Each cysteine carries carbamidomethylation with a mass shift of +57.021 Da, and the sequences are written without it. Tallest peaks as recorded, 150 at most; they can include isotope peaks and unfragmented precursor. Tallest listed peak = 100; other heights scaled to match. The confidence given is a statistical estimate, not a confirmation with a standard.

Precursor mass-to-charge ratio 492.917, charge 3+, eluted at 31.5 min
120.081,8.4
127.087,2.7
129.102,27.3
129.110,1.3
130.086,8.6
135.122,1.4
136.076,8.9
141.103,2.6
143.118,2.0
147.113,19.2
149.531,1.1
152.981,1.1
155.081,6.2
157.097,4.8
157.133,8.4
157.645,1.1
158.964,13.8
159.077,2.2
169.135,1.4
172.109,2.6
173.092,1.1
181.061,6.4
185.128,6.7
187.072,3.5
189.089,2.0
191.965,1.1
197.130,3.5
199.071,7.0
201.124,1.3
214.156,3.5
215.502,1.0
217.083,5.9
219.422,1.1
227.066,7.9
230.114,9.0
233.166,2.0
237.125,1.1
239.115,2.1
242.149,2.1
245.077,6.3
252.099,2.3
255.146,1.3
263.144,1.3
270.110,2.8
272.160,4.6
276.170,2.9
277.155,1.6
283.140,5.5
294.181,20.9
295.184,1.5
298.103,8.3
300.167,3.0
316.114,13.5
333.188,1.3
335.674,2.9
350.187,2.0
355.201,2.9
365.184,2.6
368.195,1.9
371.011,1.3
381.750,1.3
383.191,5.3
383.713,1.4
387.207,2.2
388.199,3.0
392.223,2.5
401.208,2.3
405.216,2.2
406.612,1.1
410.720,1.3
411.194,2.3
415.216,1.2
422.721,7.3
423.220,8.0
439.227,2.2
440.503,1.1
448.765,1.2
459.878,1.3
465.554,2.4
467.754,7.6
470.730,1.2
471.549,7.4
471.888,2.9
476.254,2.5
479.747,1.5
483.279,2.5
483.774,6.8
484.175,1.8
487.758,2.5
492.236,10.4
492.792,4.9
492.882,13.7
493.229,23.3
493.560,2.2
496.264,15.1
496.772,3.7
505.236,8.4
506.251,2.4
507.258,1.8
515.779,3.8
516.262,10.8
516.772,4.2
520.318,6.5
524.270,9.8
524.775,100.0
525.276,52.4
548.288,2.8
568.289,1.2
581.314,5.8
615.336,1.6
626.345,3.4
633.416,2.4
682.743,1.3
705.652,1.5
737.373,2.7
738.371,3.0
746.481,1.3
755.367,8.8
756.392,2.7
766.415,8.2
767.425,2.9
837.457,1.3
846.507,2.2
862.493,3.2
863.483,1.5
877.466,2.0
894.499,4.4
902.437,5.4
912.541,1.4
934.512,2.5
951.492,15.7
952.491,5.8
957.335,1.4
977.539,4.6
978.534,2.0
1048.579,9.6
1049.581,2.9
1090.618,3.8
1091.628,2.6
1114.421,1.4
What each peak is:
| m/z | ion |
|---|---|
| 120.08 | F immonium |
| 127.09 | PG-CO internal |
| 129.10 | y1-H2O |
| 130.09 | y1-NH3 |
| 147.11 | y1 |
| 155.08 | PG internal |
| 157.13 | AL-CO internal |
| 159.08 | DA-CO internal |
| 185.13 | AL internal |
| 187.07 | DA internal |
| 217.08 | a2 |
| 227.07 | b2-H2O |
| 245.08 | b2 |
| 276.17 | y2-H2O |
| 277.16 | y2-NH3 |
| 283.14 | PGQ internal |
| 294.18 | y2 |
| 295.18 | y2 13C |
| 298.10 | b3-H2O |
| 316.11 | b3 |
| 383.71 | y5^2 |
| 405.22 | y3-H2O |
| 411.19 | b4-H2O |
| 423.22 | y3 |
| 439.23 | y6-NH3^2 |
| 476.25 | y7^2 |
| 506.25 | y4-H2O |
| 515.78 | y8-H2O^2 |
| 516.26 | y8-NH3^2 |
| 516.77 | y8-NH3^2 13C |
| 524.27 | y4 |
| 524.78 | y8^2 |
| 525.28 | PGQK(gg) internal |
| 581.31 | y9^2 |
| 755.37 | PGQK(gg)TE internal |
| 766.42 | y5 |
| 767.43 | y5 13C |
| 877.47 | y6-NH3 |
| 894.50 | y6 |
| 951.49 | y7 |
| 952.49 | y7 13C |
Candidates:
1. EDALPGQK(gg)TEFK 0.99
PTMs: a diglycine remnant of ubiquitin on K8
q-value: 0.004
Order not fixed by the main ion series: E1-D2

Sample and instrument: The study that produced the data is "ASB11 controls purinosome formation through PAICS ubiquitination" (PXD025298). Sample organism: Homo sapiens. Conditions of this sample: material: kidney cells; treatment: proteasome inhibitor MG132; dose: 1 mM; time: 16 hours; medium: SILAC DMEM with 10% dialyzed fetal bovine serum; extract: K-ε-GG ubiquitin remnant peptide enrichment; method: SILAC (heavy Arg10/Lys6 vs light), Orbitrap Elite; silac mix: ASB11 overexpression (heavy) vs empty vector (light). Protease used: trypsin. Fragmented by HCD.